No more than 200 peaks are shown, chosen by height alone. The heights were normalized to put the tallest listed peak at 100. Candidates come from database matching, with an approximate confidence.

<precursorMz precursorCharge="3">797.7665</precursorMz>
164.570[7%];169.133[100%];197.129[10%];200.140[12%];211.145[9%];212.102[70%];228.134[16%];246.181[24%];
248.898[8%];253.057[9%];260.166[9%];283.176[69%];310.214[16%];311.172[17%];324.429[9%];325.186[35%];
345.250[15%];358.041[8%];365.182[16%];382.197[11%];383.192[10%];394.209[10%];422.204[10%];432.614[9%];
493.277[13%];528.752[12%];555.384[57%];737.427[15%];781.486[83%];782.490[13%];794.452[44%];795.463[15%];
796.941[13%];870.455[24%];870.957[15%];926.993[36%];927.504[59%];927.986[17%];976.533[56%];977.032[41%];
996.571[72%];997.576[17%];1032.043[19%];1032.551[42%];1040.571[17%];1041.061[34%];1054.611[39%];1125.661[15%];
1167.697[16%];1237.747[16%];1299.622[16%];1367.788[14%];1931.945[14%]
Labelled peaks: 246.18 y2, 345.25 y3, 555.38 y5, 781.49 y7, 996.57 y9, 1237.75 y11, 870.46 y15 2+, 926.99 y16 2+, 976.53 y17 2+, 1040.57 y18 2+, 212.10 b3, 311.17 b4, 1032.04 y18-NH3 2+, 422.20 b5-NH3, 283.18 a4, 169.13 int PV-CO, 197.13 int PV, 200.14 int VQ-CO, 211.15 int PL, 228.13 int VQ, 310.21 int PLV, 325.19 int PVQ, 782.49 y7 iso1, 870.96 y15 2+ iso1, 977.03 y17 2+ iso1, 997.58 y9 iso1, 1032.55 y18-NH3 2+ iso1
Ranked matches:
  GGPVQVLEDEELKSQPEPLVVK with an M+1 precursor, 90%
Explained intensity: 67%
Backbone bonds with an ion: 11 of 21

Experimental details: organism=Homo sapiens. Label-free proteomics compared omental adipose tissue from individuals with gestational diabetes mellitus and individuals with normal glucose tolerance to find proteins linked to insulin resistance. Six patients per group were analysed, and follow-up knockdown work used 3T3-L1 adipocytes. Recorded for this sample: material: omental adipose tissue; method: label-free, Q Exactive. Proteolysis: trypsin. Fragmentation method: HCD.